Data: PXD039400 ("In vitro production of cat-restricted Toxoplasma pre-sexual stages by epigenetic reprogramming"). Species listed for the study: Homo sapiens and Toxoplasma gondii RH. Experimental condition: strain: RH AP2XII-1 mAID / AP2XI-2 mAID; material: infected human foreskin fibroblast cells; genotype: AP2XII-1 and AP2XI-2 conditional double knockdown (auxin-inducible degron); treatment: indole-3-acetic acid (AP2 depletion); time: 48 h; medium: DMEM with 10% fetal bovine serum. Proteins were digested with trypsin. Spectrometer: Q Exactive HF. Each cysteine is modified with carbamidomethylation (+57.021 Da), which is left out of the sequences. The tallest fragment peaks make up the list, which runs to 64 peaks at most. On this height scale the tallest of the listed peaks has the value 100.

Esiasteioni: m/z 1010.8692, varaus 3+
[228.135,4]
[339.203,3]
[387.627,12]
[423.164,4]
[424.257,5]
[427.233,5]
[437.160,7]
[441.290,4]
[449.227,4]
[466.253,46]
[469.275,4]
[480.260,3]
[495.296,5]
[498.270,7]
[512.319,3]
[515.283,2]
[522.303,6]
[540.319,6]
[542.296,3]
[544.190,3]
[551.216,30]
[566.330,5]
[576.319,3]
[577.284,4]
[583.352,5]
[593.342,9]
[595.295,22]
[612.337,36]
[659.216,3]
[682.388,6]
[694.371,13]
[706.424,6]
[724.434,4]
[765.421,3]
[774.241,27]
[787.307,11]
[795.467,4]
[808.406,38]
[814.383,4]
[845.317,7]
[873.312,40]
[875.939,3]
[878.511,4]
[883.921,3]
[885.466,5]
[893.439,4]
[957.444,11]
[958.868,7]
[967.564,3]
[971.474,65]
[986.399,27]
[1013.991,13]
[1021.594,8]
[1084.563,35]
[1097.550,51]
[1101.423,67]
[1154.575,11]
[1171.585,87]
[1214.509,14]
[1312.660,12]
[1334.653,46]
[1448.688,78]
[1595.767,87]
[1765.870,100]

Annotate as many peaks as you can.
466.25 [y4+]; 595.30 [y5+]; 694.37 [y6+]; 808.41 [y7+]; 971.47 [y8+]; 1084.56 [y9+]; 1171.59 [y10+]; 1334.65 [y11+]; 1448.69 [y12+]; 1595.77 [y13+]; 1765.87 [y15+]; 228.14 [b3+]; 469.28 [b6+]; 540.32 [b7+]; 724.43 [b9+]; 795.47 [b10+]; 967.56 [b12+]; 449.23 [y4-NH3+]; 577.28 [y5-H2O+]; 1154.58 [y10-NH3+]; 522.30 [b7-H2O+]; 593.34 [b8-H2O+]; 706.42 [b9-H2O+]; 878.51 [b11-H2O+]; 512.32 [a7+]

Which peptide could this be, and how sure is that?
LGGLGAAALATAAGGIGLFNYSLYNVEPGHR [confident]

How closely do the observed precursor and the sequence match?
+4.4 ppm, based on a calculated m/z of 1010.8647.

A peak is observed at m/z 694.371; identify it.
m/z 694.371 is y6+: the last 6 residues (VEPGHR), charge 1+.

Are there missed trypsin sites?
Count: 0.

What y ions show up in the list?
y4, y5, y6, y7, y8, y9, y10, y11, y12, y13 and y15.